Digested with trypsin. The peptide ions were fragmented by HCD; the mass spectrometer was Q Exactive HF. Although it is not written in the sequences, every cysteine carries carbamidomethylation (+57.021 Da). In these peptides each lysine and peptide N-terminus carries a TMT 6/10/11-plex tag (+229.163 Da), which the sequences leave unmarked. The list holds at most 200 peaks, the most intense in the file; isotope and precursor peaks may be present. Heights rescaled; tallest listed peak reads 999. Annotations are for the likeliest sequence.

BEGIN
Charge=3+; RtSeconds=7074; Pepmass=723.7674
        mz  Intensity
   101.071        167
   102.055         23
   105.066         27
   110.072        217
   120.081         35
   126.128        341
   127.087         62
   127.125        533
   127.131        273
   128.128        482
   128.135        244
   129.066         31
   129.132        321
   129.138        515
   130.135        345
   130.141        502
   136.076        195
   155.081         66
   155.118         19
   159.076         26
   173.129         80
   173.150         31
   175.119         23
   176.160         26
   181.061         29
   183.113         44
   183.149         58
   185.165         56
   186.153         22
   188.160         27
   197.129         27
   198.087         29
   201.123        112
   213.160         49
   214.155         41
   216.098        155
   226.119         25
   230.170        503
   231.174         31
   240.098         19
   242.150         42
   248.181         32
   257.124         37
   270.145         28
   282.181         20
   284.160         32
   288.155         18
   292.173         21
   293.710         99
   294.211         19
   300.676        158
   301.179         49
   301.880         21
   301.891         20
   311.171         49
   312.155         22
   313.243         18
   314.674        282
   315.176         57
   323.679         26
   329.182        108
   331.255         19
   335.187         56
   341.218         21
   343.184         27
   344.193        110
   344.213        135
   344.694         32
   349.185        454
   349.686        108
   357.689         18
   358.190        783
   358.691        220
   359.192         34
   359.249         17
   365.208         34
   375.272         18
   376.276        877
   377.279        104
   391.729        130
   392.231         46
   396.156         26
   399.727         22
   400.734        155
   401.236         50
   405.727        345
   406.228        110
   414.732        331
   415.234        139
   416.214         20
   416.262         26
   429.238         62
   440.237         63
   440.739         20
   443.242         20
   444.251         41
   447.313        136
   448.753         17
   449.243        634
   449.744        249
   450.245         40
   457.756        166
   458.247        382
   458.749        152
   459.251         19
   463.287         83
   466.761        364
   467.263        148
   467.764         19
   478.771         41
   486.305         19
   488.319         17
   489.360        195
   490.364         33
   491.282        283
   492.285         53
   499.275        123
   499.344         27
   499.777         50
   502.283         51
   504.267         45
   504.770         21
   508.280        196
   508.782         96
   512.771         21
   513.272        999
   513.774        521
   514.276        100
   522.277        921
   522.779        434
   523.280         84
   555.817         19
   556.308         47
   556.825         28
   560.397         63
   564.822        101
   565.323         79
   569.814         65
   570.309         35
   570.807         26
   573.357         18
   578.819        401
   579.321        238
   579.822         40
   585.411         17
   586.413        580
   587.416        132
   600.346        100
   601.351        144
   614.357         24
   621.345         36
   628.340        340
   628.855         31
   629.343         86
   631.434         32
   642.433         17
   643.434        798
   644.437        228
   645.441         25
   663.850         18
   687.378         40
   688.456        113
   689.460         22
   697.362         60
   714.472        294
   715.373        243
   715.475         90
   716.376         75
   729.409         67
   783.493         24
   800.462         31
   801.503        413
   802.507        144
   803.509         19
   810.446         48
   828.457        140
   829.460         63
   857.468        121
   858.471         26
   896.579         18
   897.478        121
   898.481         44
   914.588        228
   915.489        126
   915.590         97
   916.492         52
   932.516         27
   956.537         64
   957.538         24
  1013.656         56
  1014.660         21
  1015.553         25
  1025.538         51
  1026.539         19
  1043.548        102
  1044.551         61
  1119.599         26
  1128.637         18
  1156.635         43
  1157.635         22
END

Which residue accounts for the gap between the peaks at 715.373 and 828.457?
Peak-to-peak difference 113.084; matches leucine or isoleucine (L/I), residue mass 113.084.

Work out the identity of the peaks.
376.276 y1 +K | 489.360 y2 +L | 586.413 y3 +P | 293.710 y3++ | 643.434 y4 +G | 714.472 y5 +A | 801.503 y6 +S | 914.588 y7 +L | 1013.656 y8 +V | 344.213 b1 +N | 491.282 b2 +F | 628.340 b3 +H | 314.674 b3++ | 715.373 b4 +S | 358.190 b4++ | 828.457 b5 +L | 414.732 b5++ | 915.489 b6 +S | 458.247 b6++ | 1043.548 b7 +Q | 522.277 b7++ | 1156.635 b8 +L | 578.819 b8++ | 359.249 y1-NH3 | 783.493 y6-H2O | 896.579 y7-H2O | 697.362 b4-H2O | 349.185 b4-H2O++ | 810.446 b5-H2O | 405.727 b5-H2O++ | 897.478 b6-H2O | 449.243 b6-H2O++ | 1025.538 b7-H2O | 513.272 b7-H2O++ | 569.814 b8-H2O++ | 463.287 a2 | 600.346 a3 | 687.378 a4 | 800.462 a5 | 1015.553 a7 | 1128.637 a8 | 127.087 int GP-CO | 129.066 int AG | 155.081 int GP | 159.076 int SA | 173.129 int SL-CO | 183.113 int SL-H2O | 185.165 int LV-CO | 198.087 int SQ-H2O | 201.123 int SL | 213.160 int LV | 214.155 int QL-CO | 216.098 int SQ | 226.119 int AGP | 242.150 int QL | 270.145 int SLS-H2O | 288.155 int SLS | 311.171 int LSQ-H2O | 329.182 int LSQ | 341.218 int QLV | 416.214 int SLSQ | 101.071 imm(Q) | 110.072 imm(H) | 120.081 imm(F) | 230.170 cleaved tag | 126.128 reporter | 127.125 reporter | 127.131 reporter | 128.128 reporter | 128.135 reporter | 129.132 reporter | 129.138 reporter | 130.135 reporter | 130.141 reporter | 231.174 cleaved tag iso1 | 294.211 y3++ iso1 | 315.176 b3++ iso1 | 349.686 b4-H2O++ iso1 | 358.691 b4++ iso1 | 359.192 b4++ iso2 | 377.279 y1 iso1 | 406.228 b5-H2O++ iso1 | 415.234 b5++ iso1 | 449.744 b6-H2O++ iso1 | 450.245 b6-H2O++ iso2 | 458.749 b6++ iso1 | 459.251 b6++ iso2 | 490.364 y2 iso1 | 492.285 b2 iso1 | 513.774 b7-H2O++ iso1 | 514.276 b7-H2O++ iso2 | 522.779 b7++ iso1 | 523.280 b7++ iso2 | 579.321 b8++ iso1 | 579.822 b8++ iso2 | 587.416 y3 iso1 | 629.343 b3 iso1 | 644.437 y4 iso1 | 645.441 y4 iso2 | 715.475 y5 iso1 | 716.376 b4 iso1 | 802.507 y6 iso1 | 803.509 y6 iso2 | 829.460 b5 iso1 | 898.481 b6-H2O iso1 | 915.590 y7 iso1 | 916.492 b6 iso1 | 1014.660 y8 iso1 | 1026.539 b7-H2O iso1 | 1044.551 b7 iso1 | 1157.635 b8 iso1

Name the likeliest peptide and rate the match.
NFHSLSQLVLSAGPLK (0.99)
Probably mixed in: GQSVQQVYYSIGALAK, 3+, precursor 724.08. Ions: 447.313 y2 | 502.283 b3 | 560.397 y3 | 601.351 b4 | 631.434 y4 | 688.456 y5 | 729.409 b5 | 857.468 b6 | 956.537 b7 | 1119.599 b8